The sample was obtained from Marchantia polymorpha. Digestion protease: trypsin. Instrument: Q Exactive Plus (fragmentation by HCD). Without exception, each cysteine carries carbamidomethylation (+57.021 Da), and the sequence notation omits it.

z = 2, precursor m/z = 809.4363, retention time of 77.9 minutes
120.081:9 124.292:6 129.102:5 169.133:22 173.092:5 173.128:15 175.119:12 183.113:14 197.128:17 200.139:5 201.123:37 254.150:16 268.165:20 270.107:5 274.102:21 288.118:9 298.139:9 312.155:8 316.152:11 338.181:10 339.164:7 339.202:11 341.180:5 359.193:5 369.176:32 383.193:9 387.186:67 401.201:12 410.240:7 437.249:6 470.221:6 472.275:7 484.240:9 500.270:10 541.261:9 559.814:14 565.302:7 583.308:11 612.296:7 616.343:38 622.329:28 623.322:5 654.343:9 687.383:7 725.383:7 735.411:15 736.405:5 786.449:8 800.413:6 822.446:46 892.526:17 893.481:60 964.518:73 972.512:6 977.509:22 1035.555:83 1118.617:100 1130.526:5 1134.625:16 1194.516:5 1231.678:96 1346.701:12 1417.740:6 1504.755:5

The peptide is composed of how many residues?
Peptide length = 16 residues.

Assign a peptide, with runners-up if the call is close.
ISADPVAAASLGQVYR
Chance of being right: 0.99

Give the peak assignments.
int PV-CO 169.133, a2 173.128, y1 175.119, b2-H2O 183.113, int PV 197.128, b2 201.123, b3-H2O 254.150, int PVA 268.165, int SAD 274.102, int DPV 312.155, y2 338.181, int PVAA 339.202, a4 359.193, b4-H2O 369.176, int ADPV 383.193, b4 387.186, int PVAAA 410.240, y3 437.249, b5 484.240, y4 565.302, b6 583.308, y12(2+) 616.343, y5 622.329, b7 654.343, b8 725.383, y6 735.411, y7 822.446, y8 893.481, y9 964.518, y10 1035.555, y11 1134.625, y12 1231.678, y13 1346.701, y14 1417.740

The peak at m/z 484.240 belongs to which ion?
The identity of the m/z 484.240 peak is b5: the first 5 residues (ISADP), charge 1+.

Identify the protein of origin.
Protein kinase domain-containing protein (AXG93_2145s1330, A0A176VYG1), residues 234 to 249 (not unique: other genes encoding it, 1).

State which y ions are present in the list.
y1, y2, y3, y4, y5, y6, y7, y8, y9, y10, y11, y12, y13 and y14.

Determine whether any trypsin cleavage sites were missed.
No missed sites.